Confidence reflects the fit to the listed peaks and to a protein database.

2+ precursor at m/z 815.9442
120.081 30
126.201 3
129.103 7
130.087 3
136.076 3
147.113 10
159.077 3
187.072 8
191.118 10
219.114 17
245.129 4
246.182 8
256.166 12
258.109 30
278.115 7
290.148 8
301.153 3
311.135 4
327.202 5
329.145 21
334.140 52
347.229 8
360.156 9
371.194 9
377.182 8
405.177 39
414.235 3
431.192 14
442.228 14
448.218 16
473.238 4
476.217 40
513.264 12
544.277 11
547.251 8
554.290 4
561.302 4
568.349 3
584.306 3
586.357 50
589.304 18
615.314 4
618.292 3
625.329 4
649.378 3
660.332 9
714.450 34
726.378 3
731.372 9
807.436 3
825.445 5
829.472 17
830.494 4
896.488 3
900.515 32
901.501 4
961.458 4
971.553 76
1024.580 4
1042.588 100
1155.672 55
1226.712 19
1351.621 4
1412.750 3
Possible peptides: {"FADAALAAADKPAATVK": "confident, 99%"}
PTMs: none
Elemental formula: C73H119N19O23
Intensity explained: 83%
Bond coverage: 13 of 16
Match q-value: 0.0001
Observed mass: 1629.874 Da
Order not shown by the fragments: F1-A2, P12-A14
Marked peaks: 120.081 (immonium F), 129.103 (y1-H2O), 130.087 (y1-NH3), 147.113 (y1), 159.077 (internal-AD-CO), 187.072 (internal-AD), 191.118 (a2), 219.114 (b2), 246.182 (y2), 256.166 (internal-AAL), 258.109 (internal-ADA), 327.202 (internal-AALA), 329.145 (internal-ADAA), 334.140 (b3), 347.229 (y3), 371.194 (internal-DAAL), 377.182 (a4), 405.177 (b4), 448.218 (a5), 476.217 (b5), 561.302 (a6), 568.349 (y6-H2O), 586.357 (y6), 589.304 (b6), 649.378 (y14++), 660.332 (b7), 714.450 (y7), 731.372 (b8), 807.436 (prec-NH3++), 829.472 (y8), 900.515 (y9), 971.553 (y10), 1024.580 (y11-H2O), 1042.588 (y11), 1155.672 (y12), 1226.712 (y13)

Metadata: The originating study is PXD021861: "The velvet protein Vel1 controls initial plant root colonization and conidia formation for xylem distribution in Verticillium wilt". The analysed material came from Verticillium dahliae JR2. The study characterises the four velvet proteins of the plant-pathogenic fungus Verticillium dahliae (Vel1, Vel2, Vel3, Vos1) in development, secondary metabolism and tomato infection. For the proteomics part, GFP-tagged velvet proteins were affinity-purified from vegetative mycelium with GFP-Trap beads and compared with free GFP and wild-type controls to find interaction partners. Conditions of this sample: strain: JR2; material: mycelium; medium: potato dextrose medium; time: 72 h growth; extract: GFP-Trap affinity pull-down. Protease for the digest: trypsin. The measurements were made on Q Exactive HF. These are deconvoluted peaks, so an ion of higher charge, the precursor included, can appear at its 1+ m/z.